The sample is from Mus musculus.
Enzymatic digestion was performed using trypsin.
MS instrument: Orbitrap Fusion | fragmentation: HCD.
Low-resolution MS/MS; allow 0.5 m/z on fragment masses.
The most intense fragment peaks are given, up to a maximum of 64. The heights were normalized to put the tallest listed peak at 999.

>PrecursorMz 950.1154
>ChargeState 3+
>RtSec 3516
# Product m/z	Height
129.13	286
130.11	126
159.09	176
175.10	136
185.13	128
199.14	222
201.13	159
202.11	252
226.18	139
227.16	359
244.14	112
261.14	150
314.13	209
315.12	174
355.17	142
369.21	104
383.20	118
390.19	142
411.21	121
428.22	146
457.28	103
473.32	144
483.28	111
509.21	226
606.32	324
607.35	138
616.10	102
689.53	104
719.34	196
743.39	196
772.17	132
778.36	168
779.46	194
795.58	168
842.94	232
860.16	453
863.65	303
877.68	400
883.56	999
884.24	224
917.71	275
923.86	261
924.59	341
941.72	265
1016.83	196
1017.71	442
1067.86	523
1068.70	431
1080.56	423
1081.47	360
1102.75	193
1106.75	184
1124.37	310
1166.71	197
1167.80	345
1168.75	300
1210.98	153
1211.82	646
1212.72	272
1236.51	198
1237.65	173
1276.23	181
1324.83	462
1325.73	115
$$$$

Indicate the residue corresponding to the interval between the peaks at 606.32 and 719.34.
The gap equals 113.02 and corresponds to leucine or isoleucine (L/I), which has a residue mass of 113.08.

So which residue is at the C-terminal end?
Lysine (K).

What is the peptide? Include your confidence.
SNPESSLTWKPQEQGVTEMISEEGGK (secure, 99%)

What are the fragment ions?
- 129.13: y(1)-H2O+
- 159.09: Imm-W
- 185.13: b(2)-NH3+
- 202.11: b(2)+
- 244.14: y(3)-NH3+
- 261.14: y(3)+
- 390.19: y(4)+
- 411.21: b(4)-NH3+
- 428.22: b(4)+
- 606.32: y(6)+
- 607.35: y(6)+ iso1
- 719.34: y(7)+
- 860.16: y(16)++
- 883.56: y(24)+++
- 923.86: y(17)++
- 1016.83: y(18)++
- 1067.86: y(19)++
- 1080.56: y(10)+
- 1081.47: y(10)+ iso1
- 1124.37: y(20)++
- 1167.80: y(21)++
- 1210.98: y(22)++
- 1236.51: y(12)+
- 1237.65: y(12)+ iso1

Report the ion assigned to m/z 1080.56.
The peak at m/z 1080.56 is assigned to y(10)+, which represents the last 10 residues (TEMISEEGGK), charge 1+.

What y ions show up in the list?
y3, y4, y6, y7, y10, y12, y16, y17, y18, y19, y20, y21, y22 and y24.

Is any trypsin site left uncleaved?
There are none.